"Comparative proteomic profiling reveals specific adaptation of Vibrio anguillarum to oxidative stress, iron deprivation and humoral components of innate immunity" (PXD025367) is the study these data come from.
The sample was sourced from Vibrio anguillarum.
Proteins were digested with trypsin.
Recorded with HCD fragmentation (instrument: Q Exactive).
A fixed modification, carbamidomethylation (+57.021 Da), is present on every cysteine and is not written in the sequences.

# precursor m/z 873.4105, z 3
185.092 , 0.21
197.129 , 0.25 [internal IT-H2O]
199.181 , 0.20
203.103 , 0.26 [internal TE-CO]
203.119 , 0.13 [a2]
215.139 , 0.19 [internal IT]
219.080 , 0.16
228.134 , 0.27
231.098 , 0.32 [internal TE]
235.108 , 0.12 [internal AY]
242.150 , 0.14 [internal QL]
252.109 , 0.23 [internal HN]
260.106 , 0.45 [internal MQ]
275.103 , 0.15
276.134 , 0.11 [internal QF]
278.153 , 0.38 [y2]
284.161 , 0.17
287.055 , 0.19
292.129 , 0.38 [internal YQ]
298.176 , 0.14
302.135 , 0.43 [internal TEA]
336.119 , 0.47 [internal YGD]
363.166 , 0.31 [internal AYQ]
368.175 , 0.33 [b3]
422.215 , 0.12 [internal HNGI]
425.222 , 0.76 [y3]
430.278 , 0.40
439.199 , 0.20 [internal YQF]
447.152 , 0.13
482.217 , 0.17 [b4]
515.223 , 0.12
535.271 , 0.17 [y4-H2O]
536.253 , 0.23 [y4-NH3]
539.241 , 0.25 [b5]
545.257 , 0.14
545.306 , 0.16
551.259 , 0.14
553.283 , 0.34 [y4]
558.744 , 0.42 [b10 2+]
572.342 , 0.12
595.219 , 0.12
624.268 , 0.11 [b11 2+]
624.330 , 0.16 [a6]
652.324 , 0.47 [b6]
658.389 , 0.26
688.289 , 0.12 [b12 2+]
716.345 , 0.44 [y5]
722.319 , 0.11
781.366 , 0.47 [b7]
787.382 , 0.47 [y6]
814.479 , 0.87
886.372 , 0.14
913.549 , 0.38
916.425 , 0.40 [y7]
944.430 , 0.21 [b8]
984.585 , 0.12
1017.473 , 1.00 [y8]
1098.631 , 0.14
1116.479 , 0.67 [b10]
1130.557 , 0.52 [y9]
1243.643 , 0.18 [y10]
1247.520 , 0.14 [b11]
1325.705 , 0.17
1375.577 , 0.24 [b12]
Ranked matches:
1) MVHNGIEYGDMQLITEAYQFMK 99%
Mass error: +3.1 ppm
Backbone bonds with an ion: 17 of 21
Source protein: 6-phosphogluconate dehydrogenase, decarboxylating (gnd, A0AAW4ALD8)
Observed mass: 2617.210 Da
Stretches of unproven order: M1-H3, G9-D10, M21-K22